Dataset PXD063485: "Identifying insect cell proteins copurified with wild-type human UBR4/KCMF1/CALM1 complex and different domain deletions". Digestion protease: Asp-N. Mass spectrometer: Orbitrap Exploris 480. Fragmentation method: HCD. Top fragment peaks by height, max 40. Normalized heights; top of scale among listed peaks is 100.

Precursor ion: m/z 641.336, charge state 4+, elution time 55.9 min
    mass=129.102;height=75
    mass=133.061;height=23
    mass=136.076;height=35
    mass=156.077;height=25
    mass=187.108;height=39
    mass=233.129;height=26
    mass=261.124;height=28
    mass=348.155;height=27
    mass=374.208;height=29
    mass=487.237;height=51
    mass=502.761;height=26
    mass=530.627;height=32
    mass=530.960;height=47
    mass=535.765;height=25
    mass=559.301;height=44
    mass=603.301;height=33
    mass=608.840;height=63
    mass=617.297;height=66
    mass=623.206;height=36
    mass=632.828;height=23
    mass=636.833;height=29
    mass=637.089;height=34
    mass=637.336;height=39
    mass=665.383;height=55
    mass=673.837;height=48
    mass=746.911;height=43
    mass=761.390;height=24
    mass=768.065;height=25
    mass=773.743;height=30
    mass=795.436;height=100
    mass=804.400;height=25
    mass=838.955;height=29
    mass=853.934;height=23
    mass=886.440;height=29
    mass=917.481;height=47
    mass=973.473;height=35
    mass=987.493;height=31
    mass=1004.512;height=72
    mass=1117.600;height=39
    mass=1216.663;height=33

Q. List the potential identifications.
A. DKQRETQSPYIVLSGVKRENTN [99%]

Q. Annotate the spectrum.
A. 795.44: y14++; 1004.51: y9+; 617.30: b10++; 608.84: y11++; 665.38: y12++; 487.24: b8++; 673.84: b11++; 917.48: y8+; 530.96: y14+++ isotope; 559.30: y10++; 746.91: y13++; 637.34: prec-NH3++++ isotope; 1117.60: y10+; 973.47: b8+; 136.08: immonium Y; 637.09: prec-NH3++++; 1216.66: y11+; 530.63: y14+++; 987.49: y9-NH3+; 773.74: y20+++; 886.44: b7+; 374.21: internal PYI; 636.83: prec-H2O++++; 838.96: y15++; 261.12: internal PY; 348.16: y3+; 233.13: internal PY-CO; 502.76: y9++; 535.77: b9++; 761.39: y6+; 133.06: y1+

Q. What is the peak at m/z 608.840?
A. The ion y11++ accounts for m/z 608.840: the last 11 residues (VLSGVKRENTN), charge 2+.

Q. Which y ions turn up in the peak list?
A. y1, y3, y6, y8, y9, y10, y11, y12, y13, y14, y15 and y20.

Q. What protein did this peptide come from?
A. U4/U6.U5 tri-snRNP-associated protein 1 (LOC113497625, A0A7E5VXF9), residues 734 to 755.